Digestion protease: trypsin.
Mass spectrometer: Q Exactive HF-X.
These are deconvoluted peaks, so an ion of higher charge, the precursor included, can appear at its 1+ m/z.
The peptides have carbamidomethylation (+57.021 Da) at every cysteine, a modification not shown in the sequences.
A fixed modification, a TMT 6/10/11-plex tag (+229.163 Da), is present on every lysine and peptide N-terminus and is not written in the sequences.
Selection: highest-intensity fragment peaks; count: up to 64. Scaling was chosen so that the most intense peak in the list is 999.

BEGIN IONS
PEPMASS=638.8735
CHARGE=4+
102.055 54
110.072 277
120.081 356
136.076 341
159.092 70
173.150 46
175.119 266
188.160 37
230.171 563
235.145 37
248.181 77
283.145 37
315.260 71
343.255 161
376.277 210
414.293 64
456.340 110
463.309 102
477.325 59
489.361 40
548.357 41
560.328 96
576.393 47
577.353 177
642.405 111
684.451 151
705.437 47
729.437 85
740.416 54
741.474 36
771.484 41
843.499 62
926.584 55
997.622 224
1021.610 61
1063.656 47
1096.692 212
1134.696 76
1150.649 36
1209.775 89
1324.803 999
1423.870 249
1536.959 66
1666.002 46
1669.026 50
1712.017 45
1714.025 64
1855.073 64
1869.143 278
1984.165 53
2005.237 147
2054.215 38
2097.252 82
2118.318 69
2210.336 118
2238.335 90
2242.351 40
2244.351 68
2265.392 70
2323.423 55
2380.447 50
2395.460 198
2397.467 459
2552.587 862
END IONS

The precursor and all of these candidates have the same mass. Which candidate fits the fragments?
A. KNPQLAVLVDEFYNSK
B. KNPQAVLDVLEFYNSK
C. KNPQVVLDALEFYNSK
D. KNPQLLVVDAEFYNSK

Final answer: B, KNPQAVLDVLEFYNSK. Matched b and y ions per candidate: 8 for A, 12 for B, 8 for C and 7 for D.

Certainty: 99%
Assignments:
102.055 imm(E)
120.081 imm(F)
136.076 imm(Y)
230.171 intact tag
376.277 y1
463.309 y2
560.328 y3-NH3
577.353 y3
684.451 b2-NH3
740.416 y4
926.584 b4
997.622 b5
1096.692 b6
1209.775 b7
1324.803 b8
1423.870 b9
1536.959 b10
1666.002 b11